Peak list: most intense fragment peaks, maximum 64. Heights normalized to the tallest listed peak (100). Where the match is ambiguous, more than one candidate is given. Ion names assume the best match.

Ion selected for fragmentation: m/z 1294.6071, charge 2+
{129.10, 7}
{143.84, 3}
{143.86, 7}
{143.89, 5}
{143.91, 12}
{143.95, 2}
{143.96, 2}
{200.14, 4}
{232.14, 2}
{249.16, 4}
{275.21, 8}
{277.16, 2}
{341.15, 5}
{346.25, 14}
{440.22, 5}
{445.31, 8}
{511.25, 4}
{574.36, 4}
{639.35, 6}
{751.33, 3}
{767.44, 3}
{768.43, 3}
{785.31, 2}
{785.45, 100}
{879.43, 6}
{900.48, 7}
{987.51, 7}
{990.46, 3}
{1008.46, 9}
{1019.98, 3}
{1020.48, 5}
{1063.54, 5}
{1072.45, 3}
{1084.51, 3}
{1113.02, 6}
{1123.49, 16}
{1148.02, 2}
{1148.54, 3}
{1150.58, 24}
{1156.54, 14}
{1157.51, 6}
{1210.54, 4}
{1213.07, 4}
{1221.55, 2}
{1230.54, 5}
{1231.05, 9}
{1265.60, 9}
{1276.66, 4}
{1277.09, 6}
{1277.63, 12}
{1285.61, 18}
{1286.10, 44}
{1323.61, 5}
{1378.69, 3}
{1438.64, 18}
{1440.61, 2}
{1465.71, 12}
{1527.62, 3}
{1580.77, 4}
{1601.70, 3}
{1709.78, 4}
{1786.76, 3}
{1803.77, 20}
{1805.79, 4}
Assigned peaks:
m/z 129.10: y1-H2O+
m/z 200.14: AK internal
m/z 249.16: a2+
m/z 275.21: y2+
m/z 277.16: b2+
m/z 341.15: PNE internal
m/z 346.25: y3+
m/z 440.22: PNEV internal
m/z 445.31: y4+
m/z 511.25: PNEVA internal
m/z 574.36: y5+
m/z 639.35: PNEVAK internal
m/z 751.33: b7+
m/z 767.44: y7-H2O+
m/z 768.43: y7-NH3+
m/z 785.45: y7+
m/z 879.43: b8+
m/z 900.48: y8+
m/z 987.51: y9+
m/z 990.46: b9-H2O+
m/z 1008.46: b9+
m/z 1019.98: y18++
m/z 1020.48: y18++ isotope
m/z 1072.45: b19++
m/z 1084.51: y19++
m/z 1113.02: y20++
m/z 1123.49: b10+
m/z 1148.02: y21-NH3++
m/z 1150.58: y10+
m/z 1156.54: y21++
m/z 1157.51: b21++
m/z 1210.54: b11+
m/z 1213.07: y22++
m/z 1221.55: b22++
m/z 1265.60: y11+
m/z 1285.61: parent-H2O++
m/z 1286.10: parent-NH3++
m/z 1323.61: b12+
m/z 1378.69: y12+
m/z 1438.64: b13+
m/z 1465.71: y13+
m/z 1580.77: y14+
m/z 1601.70: b14+
m/z 1709.78: y15+
m/z 1786.76: b16-NH3+
m/z 1803.77: b16+
Top hit: YLSGENSKEDSLDYSDPNEVAKK, secure
Elemental formula: C110H170N28O44; Calculated monoisotopic mass: 2587.1926 Da; Precursor mass error: +2.7 ppm; Explained intensity: 83%; Cleavages seen: 20 of 22; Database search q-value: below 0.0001; Protein match: Chemotaxis protein CheA (cheA, Q6LYR1); Protein positions: 130-152; Organism: Methanococcus maripaludis; Neutral mass: 2587.200 Da; Stretches of unproven order: N6-S7, P17-N18

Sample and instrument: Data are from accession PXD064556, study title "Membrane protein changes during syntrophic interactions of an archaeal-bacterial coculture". Species in the dataset: Nitratidesulfovibrio vulgaris str. Hildenborough and Methanococcus maripaludis S2. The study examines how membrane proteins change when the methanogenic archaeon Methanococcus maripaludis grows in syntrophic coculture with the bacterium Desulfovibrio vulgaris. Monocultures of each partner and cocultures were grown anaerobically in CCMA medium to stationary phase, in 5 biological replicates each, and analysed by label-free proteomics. Enzyme used for proteolysis: trypsin. The instrument was Orbitrap Exploris 480, and the fragmentation method was HCD.